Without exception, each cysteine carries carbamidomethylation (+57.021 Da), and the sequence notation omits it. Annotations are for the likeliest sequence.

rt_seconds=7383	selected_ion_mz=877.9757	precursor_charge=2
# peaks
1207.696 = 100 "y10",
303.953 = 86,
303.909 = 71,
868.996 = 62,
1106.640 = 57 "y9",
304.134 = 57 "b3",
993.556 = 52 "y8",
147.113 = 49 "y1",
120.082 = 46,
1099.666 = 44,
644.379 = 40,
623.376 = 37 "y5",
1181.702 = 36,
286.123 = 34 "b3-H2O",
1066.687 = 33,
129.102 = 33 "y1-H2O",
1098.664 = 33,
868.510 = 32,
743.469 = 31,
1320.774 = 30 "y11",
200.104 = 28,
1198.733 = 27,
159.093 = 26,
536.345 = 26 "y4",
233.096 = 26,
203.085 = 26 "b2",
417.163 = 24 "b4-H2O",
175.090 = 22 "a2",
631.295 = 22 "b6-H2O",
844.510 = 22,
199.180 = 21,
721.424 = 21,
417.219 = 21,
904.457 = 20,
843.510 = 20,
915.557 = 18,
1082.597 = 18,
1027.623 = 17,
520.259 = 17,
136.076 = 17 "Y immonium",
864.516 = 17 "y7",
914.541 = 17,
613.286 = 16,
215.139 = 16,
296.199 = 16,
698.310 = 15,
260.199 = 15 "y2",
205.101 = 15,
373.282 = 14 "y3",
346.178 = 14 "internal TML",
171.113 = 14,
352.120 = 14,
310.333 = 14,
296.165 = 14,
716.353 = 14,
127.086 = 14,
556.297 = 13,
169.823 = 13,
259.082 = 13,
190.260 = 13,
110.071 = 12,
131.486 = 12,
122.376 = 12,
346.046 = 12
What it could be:
1) AMTMLTIEQLSYLLK: 99%
Chemical formula: C79H135N17O23S2 | Monoisotopic mass: 1753.9358 Da | Share of listed intensity explained: 37% | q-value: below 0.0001 | Species: Mus musculus | Observed mass: 1753.937 Da

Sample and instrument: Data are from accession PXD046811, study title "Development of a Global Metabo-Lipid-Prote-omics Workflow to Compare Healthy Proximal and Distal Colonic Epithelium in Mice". This one is from Mus musculus. Recorded for this sample: genotype: wild type; health: healthy. Protease: trypsin. Precursors were fragmented using HCD; instrument: Q Exactive HF-X.